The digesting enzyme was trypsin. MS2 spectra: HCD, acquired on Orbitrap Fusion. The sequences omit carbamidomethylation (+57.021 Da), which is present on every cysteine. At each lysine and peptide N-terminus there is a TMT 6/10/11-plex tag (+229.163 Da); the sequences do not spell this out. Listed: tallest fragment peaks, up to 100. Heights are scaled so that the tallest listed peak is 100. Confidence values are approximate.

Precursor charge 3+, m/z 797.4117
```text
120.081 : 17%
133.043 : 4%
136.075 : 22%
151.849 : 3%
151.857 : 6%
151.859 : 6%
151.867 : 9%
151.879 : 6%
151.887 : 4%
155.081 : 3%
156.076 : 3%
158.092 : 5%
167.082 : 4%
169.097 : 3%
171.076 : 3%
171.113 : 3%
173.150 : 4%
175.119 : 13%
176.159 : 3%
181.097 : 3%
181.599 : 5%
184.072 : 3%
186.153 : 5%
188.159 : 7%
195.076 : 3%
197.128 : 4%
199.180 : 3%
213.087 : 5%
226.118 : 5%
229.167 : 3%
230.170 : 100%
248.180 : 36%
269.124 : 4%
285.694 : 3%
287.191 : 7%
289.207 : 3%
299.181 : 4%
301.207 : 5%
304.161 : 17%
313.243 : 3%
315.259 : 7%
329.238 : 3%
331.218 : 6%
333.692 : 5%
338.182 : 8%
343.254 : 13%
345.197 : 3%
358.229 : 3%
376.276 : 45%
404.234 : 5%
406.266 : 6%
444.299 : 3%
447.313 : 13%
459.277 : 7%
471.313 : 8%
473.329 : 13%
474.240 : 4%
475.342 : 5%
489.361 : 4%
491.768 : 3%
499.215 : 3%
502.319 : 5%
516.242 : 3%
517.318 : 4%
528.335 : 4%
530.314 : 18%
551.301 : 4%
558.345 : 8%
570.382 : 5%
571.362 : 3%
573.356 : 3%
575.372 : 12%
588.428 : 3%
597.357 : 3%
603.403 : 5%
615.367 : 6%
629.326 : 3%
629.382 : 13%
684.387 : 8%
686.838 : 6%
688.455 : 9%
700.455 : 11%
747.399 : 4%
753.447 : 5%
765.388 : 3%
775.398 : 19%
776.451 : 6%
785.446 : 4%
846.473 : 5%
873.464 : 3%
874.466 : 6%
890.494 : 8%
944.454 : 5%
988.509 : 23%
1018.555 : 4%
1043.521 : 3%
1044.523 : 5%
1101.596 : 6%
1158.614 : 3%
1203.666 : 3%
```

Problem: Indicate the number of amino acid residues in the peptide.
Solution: 18 residues in total.

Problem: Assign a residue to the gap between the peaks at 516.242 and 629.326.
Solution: A residue mass of 113.084, that of leucine or isoleucine (L/I), matches the observed gap of 113.084.

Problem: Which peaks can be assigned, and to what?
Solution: 175.119 [y(1)], 304.161 [y(2)], 516.242 [y(4)], 629.326 [y(5)], 1018.555 [y(8)], 331.218 [b(1)], 459.277 [b(2)], 530.314 [b(3)], 629.382 [b(4)], 776.451 [b(5)], 890.494 [b(6)], 686.838 [b(10)++], 158.092 [y(1)-NH3], 499.215 [y(4)-NH3], 873.464 [b(6)-NH3], 502.319 [a(3)], 120.081 [Imm-F], 136.075 [Imm-Y], 230.170 [cleaved tag]

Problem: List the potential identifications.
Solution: TQAVFNHTEDYILLPDER (99%)
Likely co-fragmented peptide: LQGSCVNISTEDGLLQAK, charge 3, m/z 797.77; its peaks: 376.276 [y(1)], 447.313 [y(2)], 471.313 [b(2)], 528.335 [b(3)], 575.372 [y(3)], 615.367 [b(4)], 688.455 [y(4)], 775.398 [b(5)], 874.466 [b(6)], 988.509 [b(7)], 1101.596 [b(8)]